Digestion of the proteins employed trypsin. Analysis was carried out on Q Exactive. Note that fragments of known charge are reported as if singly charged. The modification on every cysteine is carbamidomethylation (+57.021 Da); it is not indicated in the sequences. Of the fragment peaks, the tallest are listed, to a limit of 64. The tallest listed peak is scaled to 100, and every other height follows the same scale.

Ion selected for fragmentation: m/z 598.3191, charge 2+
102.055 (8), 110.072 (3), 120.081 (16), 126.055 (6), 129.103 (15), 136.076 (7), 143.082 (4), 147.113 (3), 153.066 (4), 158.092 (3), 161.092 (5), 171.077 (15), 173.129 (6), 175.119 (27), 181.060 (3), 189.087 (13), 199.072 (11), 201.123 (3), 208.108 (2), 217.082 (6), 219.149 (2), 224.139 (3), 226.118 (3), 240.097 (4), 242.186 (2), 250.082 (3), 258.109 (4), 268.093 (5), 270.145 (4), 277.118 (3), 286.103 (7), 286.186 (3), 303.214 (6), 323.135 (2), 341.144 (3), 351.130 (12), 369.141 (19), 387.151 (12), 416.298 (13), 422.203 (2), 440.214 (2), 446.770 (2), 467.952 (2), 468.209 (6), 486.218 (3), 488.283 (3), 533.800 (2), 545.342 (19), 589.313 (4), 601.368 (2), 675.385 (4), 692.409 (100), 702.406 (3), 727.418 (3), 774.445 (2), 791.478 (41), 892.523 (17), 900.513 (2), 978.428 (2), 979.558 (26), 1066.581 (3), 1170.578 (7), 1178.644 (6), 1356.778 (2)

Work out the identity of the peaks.
mz,ion
175.119,y1 +R
303.214,y2 +K
416.298,y3 +L
545.342,y4 +E
692.409,y5 +F
791.478,y6 +V
892.523,y7 +T
446.770,y7 2+
979.558,y8 +S
1066.581,y9 +S
533.800,y9 2+
217.082,b2 +ES
158.092,y1-NH3
286.186,y2-NH3
675.385,y5-NH3
774.445,y6-NH3
199.072,b2-H2O
286.103,b3-H2O
387.151,b4-H2O
486.218,b5-H2O
102.055,a1
189.087,a2
589.313,precursor-H2O 2+
173.129,internal TV-CO
201.123,internal TV
242.186,internal LK
277.118,internal FE
120.081,imm F

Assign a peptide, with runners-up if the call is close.
ESSTVFELKR - very strong

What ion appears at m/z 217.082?
The peak at m/z 217.082 is the ion b2, which here means the first 2 residues (ES), charge 1+.

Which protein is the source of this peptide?
Elongin-B (ELOB, Q15370), residues 20 to 29.